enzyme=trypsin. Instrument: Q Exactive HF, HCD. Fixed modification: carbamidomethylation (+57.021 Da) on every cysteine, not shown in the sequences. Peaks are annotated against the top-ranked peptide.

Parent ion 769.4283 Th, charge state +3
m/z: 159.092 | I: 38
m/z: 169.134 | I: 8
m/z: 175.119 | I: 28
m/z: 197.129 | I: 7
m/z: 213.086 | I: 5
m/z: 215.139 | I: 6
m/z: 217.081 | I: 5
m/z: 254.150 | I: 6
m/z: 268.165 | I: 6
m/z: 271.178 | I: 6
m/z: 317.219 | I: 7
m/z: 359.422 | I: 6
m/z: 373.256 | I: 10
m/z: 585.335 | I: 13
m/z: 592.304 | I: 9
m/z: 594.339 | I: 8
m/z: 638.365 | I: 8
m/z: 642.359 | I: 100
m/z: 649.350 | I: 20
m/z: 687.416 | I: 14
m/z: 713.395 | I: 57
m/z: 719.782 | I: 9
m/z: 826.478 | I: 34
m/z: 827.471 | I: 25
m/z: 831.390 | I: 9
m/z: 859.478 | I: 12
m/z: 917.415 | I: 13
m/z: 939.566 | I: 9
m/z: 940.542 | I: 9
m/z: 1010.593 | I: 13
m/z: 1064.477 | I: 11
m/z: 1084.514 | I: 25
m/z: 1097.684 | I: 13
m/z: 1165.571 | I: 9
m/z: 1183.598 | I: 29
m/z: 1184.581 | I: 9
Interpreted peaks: y1 at 175.119; int(IT-H2O) at 197.129; int(PD) at 213.086; int(IT) at 215.139; y3 at 373.256; y5 at 585.335; y6 at 642.359; y7 at 713.395; y8 at 826.478; y9 at 939.566; y10 at 1010.593; b11 at 1183.598
Candidates:
1. QITQLANEEGVIALIAGPDVVR [strong, 90%]
Modifications: none
Theoretical neutral mass: 2305.2642 Da
Error: -0.5 ppm
Explained intensity: 52%
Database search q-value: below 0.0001
Order taken from the database: Q1-V11, P18-D19